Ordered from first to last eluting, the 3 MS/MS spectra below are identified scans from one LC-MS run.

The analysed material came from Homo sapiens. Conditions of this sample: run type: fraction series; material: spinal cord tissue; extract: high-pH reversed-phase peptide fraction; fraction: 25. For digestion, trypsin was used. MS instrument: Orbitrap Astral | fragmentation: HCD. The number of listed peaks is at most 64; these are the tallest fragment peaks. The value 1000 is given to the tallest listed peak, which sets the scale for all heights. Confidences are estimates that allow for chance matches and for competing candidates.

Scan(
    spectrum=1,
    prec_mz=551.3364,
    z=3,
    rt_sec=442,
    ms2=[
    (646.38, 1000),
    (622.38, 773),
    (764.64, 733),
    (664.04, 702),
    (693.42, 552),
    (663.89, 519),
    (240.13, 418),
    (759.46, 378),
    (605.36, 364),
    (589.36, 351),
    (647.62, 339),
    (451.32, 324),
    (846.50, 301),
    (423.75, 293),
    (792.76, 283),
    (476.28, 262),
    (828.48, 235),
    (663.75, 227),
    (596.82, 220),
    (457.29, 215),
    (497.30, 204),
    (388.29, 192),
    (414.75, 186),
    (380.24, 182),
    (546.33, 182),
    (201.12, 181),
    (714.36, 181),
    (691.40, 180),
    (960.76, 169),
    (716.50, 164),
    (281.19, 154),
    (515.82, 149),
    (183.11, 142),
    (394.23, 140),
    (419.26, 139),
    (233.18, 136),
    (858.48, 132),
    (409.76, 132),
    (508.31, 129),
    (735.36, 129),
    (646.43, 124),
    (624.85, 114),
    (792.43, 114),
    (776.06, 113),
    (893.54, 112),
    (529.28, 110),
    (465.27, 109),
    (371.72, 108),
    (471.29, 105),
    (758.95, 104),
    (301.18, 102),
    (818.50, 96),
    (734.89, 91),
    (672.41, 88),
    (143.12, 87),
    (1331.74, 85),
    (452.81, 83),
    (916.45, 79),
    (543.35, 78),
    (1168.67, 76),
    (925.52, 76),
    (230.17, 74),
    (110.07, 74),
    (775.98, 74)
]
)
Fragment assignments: b4 646.38; y3 622.38; y4 693.42; b5 759.46; y3-NH3 605.36; b3 589.36; y1 451.32; b6 846.50; b2 476.28; b6-H2O 828.48; y6 893.54; a6 818.50
Possible sequences:
  (tmtpro)-NGLGLSLAGNK(tmtpro) (99%)
Error: -2.4 ppm | Source protein: InaD-like protein (PATJ, Q8NI35) | Species: Homo sapiens

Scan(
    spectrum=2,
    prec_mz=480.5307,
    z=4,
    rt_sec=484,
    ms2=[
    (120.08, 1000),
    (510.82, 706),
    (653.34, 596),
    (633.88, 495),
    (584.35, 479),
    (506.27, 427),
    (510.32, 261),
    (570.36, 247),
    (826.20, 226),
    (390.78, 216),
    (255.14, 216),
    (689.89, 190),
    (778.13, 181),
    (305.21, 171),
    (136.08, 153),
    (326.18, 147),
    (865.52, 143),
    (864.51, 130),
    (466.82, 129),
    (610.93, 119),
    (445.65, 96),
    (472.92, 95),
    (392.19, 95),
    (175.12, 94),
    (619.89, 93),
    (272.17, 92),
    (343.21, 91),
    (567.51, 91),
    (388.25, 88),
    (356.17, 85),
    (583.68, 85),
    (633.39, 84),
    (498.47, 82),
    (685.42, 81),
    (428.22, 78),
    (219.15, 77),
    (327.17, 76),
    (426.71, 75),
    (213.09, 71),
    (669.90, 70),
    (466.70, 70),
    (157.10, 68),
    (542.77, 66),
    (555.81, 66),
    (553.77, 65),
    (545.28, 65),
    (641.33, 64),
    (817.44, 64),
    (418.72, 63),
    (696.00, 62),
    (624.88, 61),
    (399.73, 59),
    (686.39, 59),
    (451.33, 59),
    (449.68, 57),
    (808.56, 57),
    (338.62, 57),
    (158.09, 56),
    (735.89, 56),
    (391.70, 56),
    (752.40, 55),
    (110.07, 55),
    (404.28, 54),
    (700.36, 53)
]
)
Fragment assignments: F immonium 120.08; b4++ 510.82; y5 653.34; b6++ 633.88; b5++ 584.35; y4 506.27; y2-NH3 255.14; intact tag 305.21; Y immonium 136.08; y3-NH3 326.18; y1 175.12; y2 272.17; y5++ 327.17; PD internal 213.09; b6-H2O++ 624.88; y1-NH3 158.09; y6 752.40
Possible sequences:
  (tmtpro)-K(tmtpro)APDFVFYAPR (99%)
Error: -1.3 ppm

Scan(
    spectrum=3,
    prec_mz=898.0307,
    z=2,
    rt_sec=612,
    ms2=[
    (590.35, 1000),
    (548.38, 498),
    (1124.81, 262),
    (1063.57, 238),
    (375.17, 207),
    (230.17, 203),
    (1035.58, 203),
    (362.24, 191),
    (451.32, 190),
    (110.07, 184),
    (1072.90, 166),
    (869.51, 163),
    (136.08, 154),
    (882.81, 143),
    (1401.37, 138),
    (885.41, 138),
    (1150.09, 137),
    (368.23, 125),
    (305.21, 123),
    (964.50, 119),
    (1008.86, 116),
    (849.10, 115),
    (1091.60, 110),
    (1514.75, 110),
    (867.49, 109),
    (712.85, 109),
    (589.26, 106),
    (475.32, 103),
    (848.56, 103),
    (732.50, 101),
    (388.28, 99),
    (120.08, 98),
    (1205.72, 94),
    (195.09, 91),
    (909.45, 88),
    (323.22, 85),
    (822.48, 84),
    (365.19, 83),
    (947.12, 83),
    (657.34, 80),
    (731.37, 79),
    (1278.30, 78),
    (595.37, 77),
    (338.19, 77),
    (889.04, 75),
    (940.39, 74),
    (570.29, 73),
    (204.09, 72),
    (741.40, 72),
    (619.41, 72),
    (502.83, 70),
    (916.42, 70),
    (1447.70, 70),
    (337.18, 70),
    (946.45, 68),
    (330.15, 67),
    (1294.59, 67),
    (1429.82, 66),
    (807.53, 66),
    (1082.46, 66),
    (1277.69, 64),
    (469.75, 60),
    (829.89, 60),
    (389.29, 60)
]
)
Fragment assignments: b3 590.35; y2 548.38; b7 1063.57; PYN internal 375.17; a7 1035.58; b1 362.24; y1 451.32; Y immonium 136.08; intact tag 305.21; b6 964.50; b2 475.32; y4 732.50; y8 1205.72; prec-H2O++ 889.04; y3 619.41
Possible sequences:
  (tmtpro)-GLDPYNVLAPK(tmtpro) (99%)
Error: -3.8 ppm | Source protein: Cytochrome c oxidase subunit 5B, mitochondrial (COX5B, P10606) | Species: Homo sapiens